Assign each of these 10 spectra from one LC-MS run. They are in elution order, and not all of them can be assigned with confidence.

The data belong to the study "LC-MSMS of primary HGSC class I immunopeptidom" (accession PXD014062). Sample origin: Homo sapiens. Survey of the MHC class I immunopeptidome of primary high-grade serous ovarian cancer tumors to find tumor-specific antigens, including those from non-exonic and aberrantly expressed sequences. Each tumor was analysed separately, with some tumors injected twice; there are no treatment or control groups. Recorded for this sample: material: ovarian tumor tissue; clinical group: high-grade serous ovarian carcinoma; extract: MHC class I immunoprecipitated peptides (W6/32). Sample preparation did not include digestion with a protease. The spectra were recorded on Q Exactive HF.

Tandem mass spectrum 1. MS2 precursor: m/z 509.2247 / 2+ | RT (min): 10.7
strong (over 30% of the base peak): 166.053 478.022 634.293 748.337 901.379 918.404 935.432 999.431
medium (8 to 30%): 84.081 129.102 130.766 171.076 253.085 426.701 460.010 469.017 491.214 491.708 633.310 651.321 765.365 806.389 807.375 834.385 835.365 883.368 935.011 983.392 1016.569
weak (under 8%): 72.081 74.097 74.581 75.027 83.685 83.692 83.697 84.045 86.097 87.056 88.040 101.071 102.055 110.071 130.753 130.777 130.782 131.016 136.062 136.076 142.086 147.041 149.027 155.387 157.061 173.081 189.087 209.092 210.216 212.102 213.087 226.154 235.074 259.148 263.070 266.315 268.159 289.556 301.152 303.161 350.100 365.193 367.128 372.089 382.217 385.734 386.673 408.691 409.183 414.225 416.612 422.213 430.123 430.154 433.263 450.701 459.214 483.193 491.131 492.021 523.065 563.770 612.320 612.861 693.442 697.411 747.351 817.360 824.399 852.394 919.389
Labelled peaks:
m/z 166.053: y1
m/z 253.085: y2
m/z 367.128: y3
m/z 382.217: b3
m/z 651.321: b6
m/z 765.365: b7
m/z 852.394: b8
m/z 426.701: b8²⁺
m/z 102.055: y1-CH4SO
m/z 189.087: y2-CH4SO
m/z 235.074: y2-H2O
m/z 350.100: y3-NH3
m/z 209.092: b2-NH3
m/z 365.193: b3-NH3
m/z 422.213: b4-NH3
m/z 633.310: b6-H2O
m/z 634.293: b6-NH3
m/z 747.351: b7-H2O
m/z 748.337: b7-NH3
m/z 834.385: b8-H2O
m/z 835.365: b8-NH3
m/z 101.071: a1
m/z 824.399: a8
m/z 84.045: Q-NH3 immonium
m/z 87.056: N immonium
m/z 88.040: D immonium
Possible peptides:
* QPRGPDNSM(ox), 99%
Modified residues: oxidation on M9

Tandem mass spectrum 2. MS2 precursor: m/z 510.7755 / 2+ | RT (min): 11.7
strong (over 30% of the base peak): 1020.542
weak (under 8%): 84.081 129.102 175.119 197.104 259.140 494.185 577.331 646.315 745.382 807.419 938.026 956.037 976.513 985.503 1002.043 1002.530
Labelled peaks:
m/z 175.119: y1
m/z 577.331: y5
m/z 807.419: y7
m/z 646.315: b6
m/z 745.382: b7
m/z 259.140: y2-NH3
m/z 197.104: b2-NH3
m/z 1020.542: precursor
Possible peptides:
* GRTETTVTR, 90%
Modified residues: none

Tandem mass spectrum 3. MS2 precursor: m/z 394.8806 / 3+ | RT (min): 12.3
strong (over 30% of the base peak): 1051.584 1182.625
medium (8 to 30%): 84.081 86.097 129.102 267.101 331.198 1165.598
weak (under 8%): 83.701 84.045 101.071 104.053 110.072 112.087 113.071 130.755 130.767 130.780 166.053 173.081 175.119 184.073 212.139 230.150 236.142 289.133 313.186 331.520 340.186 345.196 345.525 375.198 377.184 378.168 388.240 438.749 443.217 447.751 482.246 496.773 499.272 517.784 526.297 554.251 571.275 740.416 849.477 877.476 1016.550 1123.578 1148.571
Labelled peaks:
m/z 443.217: y3
m/z 571.275: y4
m/z 499.272: b4
m/z 740.416: b6
m/z 877.476: b7
m/z 289.133: y2-NH3
m/z 554.251: y4-NH3
m/z 482.246: b4-NH3
m/z 1016.550: b8-NH3
m/z 849.477: a7
m/z 1182.625: precursor
m/z 84.045: E-H2O immonium
m/z 86.097: L/I immonium
m/z 101.071: Q immonium
m/z 104.053: M immonium
m/z 110.072: H immonium
m/z 112.087: R-NH3 immonium
Possible peptides:
* RRGEIQHRM, 90%
Modified residues: none

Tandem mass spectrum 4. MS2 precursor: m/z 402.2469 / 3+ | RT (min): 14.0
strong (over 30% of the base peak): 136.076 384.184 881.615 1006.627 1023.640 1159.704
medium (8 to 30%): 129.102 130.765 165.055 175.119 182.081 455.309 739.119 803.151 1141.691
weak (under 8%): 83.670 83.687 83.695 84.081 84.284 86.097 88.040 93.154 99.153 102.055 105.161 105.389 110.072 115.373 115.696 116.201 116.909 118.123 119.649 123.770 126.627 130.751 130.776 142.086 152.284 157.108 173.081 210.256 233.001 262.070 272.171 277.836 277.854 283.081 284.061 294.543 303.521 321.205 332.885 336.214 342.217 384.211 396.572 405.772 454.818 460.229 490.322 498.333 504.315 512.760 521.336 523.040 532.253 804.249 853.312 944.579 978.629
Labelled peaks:
m/z 182.081: y1
m/z 405.772: b6²⁺
m/z 455.309: b7²⁺
m/z 1023.640: b8
m/z 1006.627: b8-NH3
m/z 396.572: precursor-NH3³⁺
m/z 84.081: K-NH3 immonium
m/z 86.097: L/I immonium
m/z 136.076: Y immonium
Possible peptides:
* KRIRKQVNY, 85%
Modified residues: none

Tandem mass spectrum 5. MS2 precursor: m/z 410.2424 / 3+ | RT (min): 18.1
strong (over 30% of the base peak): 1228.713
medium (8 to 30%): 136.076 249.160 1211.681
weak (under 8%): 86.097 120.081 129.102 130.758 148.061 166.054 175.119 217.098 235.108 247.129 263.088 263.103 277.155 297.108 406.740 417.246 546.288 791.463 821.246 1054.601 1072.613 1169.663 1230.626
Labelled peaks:
m/z 175.119: y1
m/z 417.246: y3
m/z 546.288: y4
m/z 1072.613: y8
m/z 406.740: b6²⁺
m/z 1054.601: b8
m/z 1228.713: precursor
m/z 86.097: L/I immonium
Possible peptides:
* RRLKEEIER, 90%
Modified residues: none

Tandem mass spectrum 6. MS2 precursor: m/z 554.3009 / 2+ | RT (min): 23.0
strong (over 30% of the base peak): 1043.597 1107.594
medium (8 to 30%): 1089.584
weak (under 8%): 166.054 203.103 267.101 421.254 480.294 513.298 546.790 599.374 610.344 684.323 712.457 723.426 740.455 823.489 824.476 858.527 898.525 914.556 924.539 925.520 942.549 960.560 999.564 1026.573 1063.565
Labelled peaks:
m/z 166.054: y1
m/z 267.101: y2
m/z 740.455: b6
m/z 421.254: b7²⁺
m/z 942.549: b8
m/z 203.103: y2-CH4SO
m/z 610.344: b5-NH3
m/z 723.426: b6-NH3
m/z 823.489: b7-H2O
m/z 824.476: b7-NH3
m/z 924.539: b8-H2O
m/z 925.520: b8-NH3
m/z 712.457: a6
m/z 914.556: a8
m/z 1107.594: precursor
Possible peptides:
* RRNTVLTTM(ox), 90%
Modified residues: oxidation on M9

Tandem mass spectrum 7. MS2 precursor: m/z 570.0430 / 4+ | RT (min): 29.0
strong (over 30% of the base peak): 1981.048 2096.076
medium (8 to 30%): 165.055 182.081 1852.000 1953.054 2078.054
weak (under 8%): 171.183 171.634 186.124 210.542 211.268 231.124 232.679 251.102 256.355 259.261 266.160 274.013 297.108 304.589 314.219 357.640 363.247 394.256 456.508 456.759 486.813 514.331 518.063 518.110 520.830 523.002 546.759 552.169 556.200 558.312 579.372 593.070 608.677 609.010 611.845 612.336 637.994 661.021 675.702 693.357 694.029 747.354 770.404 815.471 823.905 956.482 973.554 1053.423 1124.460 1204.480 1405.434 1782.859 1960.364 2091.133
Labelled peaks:
m/z 182.081: y1
m/z 297.108: y2
m/z 186.124: b2
m/z 314.219: b3
m/z 579.372: b5
m/z 486.813: b8²⁺
m/z 1852.000: b15
m/z 1981.048: b16
m/z 661.021: b16³⁺
m/z 2096.076: b17
m/z 2078.054: b17-H2O
m/z 1953.054: a16
m/z 251.102: int(SY)
m/z 266.160: int(KH)
m/z 394.256: int(KKH)
Possible peptides:
* GKKHKKHKAEWRSSYEDY, 90%
Modified residues: none

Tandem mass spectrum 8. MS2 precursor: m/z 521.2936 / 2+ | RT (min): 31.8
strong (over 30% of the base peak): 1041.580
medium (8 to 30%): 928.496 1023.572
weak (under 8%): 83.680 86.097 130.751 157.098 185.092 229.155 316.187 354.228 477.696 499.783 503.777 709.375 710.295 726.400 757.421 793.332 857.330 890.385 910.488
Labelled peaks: none
Possible peptides: no confident match

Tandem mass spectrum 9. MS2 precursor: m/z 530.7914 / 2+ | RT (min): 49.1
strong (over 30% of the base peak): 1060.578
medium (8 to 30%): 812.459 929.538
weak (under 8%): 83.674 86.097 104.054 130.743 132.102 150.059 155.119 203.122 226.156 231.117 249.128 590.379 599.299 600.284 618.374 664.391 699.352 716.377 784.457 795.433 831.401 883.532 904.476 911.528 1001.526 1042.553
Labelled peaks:
m/z 150.059: y1
m/z 249.128: y2
m/z 904.476: y8
m/z 812.459: b7
m/z 911.528: b8
m/z 231.117: y2-H2O
m/z 664.391: b6-NH3
m/z 795.433: b7-NH3
m/z 883.532: a8
m/z 1060.578: precursor
m/z 104.054: M immonium
Possible peptides:
* RPRATVMVM, 90%
Modified residues: none

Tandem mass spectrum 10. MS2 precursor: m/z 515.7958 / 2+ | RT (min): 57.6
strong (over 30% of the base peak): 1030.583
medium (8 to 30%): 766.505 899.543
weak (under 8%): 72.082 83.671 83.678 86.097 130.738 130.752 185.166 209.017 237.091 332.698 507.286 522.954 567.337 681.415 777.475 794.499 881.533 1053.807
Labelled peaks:
m/z 237.091: y2
m/z 681.415: b6
m/z 794.499: b7
m/z 881.533: b8
m/z 567.337: b5-NH3
m/z 332.698: b6-NH3²⁺
m/z 777.475: b7-NH3
m/z 766.505: a7
m/z 507.286: precursor-NH3²⁺
m/z 1030.583: precursor
m/z 86.097: L/I immonium
Possible peptides:
* RRTGIPISM, 90%
Modified residues: none